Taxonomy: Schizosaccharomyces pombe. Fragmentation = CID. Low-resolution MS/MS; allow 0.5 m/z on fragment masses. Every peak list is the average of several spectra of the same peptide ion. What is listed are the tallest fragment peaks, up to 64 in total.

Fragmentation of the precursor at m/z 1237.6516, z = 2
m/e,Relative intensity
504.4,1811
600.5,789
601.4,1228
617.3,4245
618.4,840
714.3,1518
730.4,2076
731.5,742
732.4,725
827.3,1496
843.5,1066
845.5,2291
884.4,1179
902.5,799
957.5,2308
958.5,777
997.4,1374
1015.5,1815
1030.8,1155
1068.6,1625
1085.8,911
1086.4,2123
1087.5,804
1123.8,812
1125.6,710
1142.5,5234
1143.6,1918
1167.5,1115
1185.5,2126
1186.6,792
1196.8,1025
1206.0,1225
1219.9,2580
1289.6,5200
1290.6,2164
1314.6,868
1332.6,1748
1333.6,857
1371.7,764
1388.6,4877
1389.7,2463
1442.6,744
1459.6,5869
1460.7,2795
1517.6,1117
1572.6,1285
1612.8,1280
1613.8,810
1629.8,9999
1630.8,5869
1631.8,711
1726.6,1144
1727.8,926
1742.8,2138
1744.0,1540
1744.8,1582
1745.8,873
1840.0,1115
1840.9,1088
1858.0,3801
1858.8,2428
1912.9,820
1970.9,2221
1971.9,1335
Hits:
#1 EVADFGLIGLAVM(+15.99)GQNLILNGADK, firm
Molecular formula: C109H180N28O35S; Monoisotopic mass: 2473.2887 Da; Intensity explained: 86%; Backbone bonds with an ion: 15 of 23; Protein match: 6-phosphogluconate dehydrogenase, decarboxylating (SPBC660.16, P78812); Protein positions: 5-28; Protein's organism: Schizosaccharomyces pombe
Explained peaks: 1629.8 [y16]; 1459.6 [y14]; 1630.8 [y16 M+1]; 1142.5 [y11]; 1289.6 [y12]; 1388.6 [y13]; 617.3 [y6]; 1858.0 [b18]; 1460.7 [y14 M+1]; 1858.8 [b18 M+1]; 957.5 [y9]; 845.5 [b8]; 1970.9 [b19]; 1290.6 [y12 M+1]; 1742.8 [y17]; 1185.5 [b12]; 1086.4 [b11]; 730.4 [y7]; 1143.6 [y11 M+1]; 1015.5 [b10]; 504.4 [y5]; 1332.6 [b13]; 1068.6 [b11-H2O or y10-NH3]; 1744.0 [y17 M+1]; 714.3 [b7-H2O]; 827.3 [b8-H2O]; 997.4 [b10-H2O]; 1971.9 [b19 M+1]; 1572.6 [y15]; 1612.8 [y16-NH3]; 601.4 [b6-H2O]; 884.4 [b9-H2O]; 1030.8 [y20²⁺]; 1517.6 [b15]; 1167.5 [b12-H2O]; 1840.0 [b18-H2O]; 843.5 [y8]; 1314.6 [b13-H2O]; 1333.6 [b13 M+1]; 618.4 [y6 M+1]; 1912.9 [y19]; 1123.8 [y22²⁺]; 1087.5 [b11 M+1]; 902.5 [b9]; 1186.6 [b12 M+1]; 958.5 [y9 M+1]; 1442.6 [y14-NH3]; 731.5 [y7 M+1]; 1125.6 [y11-NH3]